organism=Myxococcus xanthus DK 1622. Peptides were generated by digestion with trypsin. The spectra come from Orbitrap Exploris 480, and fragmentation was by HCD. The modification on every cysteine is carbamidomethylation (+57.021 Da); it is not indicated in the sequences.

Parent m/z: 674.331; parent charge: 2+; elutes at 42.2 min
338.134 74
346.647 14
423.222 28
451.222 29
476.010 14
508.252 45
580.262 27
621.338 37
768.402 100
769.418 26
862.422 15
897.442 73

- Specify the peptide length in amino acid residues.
  The peptide has 11 residues.

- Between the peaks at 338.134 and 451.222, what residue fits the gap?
  The residue matching the gap of 113.088 is leucine or isoleucine (L/I), residue mass 113.084.

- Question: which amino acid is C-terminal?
  Residue: arginine (R).

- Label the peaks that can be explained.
  508.252 is y4 | 621.338 is y5 +I | 768.402 is y6 +F | 897.442 is y7 +E | 338.134 is b3 +[-17.0265]-QPE | 451.222 is b4 +L | 580.262 is b5 +E | 423.222 is a4

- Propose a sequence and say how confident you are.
  [-17.0265]-QPELEFIFDAR (very strong, 99%)

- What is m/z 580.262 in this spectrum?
  m/z 580.262 is b5: the first 5 residues (QPELE), charge 1+.

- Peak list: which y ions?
  y4, y5, y6 and y7.

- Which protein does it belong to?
  Lipoprotein (MXAN_6367, Q1CYN2), residues 142 to 152.

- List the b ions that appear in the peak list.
  b3, b4 and b5.